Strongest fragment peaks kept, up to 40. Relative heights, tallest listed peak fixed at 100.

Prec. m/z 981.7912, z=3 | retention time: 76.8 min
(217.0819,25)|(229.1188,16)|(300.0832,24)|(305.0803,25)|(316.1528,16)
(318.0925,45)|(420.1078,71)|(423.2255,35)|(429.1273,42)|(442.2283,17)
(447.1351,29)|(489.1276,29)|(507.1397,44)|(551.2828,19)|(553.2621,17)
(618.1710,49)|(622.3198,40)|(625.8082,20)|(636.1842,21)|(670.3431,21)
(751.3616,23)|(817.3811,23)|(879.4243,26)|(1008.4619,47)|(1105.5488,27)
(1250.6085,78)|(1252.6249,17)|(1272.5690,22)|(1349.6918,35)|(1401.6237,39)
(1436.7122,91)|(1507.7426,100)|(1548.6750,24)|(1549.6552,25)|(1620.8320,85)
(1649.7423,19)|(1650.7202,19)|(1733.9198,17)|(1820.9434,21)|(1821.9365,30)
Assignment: (ac)-M(ox)DDSEVESTASILASVK(gg)EQEAQFEK
ID confidence: 99%
Molecular formula: C122H195N31O51S | Monoisotopic mass: 2942.3339 Da | Precursor error: +6.1 ppm | Cleavages seen: 17 of 24 | Source protein: Catenin delta-1 (CTNND1, O60716) | Protein's organism: Homo sapiens | Precursor neutral mass: 2942.352 Da
Peak identities: internal SE 217.0819; internal EV 229.1188; internal DDS-H2O 300.0832; b2 305.0803; internal SEV 316.1528; internal DDS 318.0925; b3 420.1078; y3 423.2255; internal DDSE 447.1351; b4-H2O 489.1276; b4 507.1397; y4 551.2828; b5-H2O 618.1710; y5 622.3198; y9++ 625.8082; b5 636.1842; y6 751.3616; y7 879.4243; y8 1008.4619; y9 1250.6085; y10 1349.6918; y11 1436.7122; y12 1507.7426; y13 1620.8320; y14 1733.9198; y15 1820.9434; y15 13C 1821.9365

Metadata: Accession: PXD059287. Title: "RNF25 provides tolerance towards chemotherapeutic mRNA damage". Sample source (organism): Homo sapiens. Sample details: strain: HAP1; material: cells; dose: 5 µM; time: 4 hours; extract: diGly (ubiquitin remnant) peptide enrichment. Peptides were generated by digestion with trypsin. Acquired on Q Exactive Plus with HCD.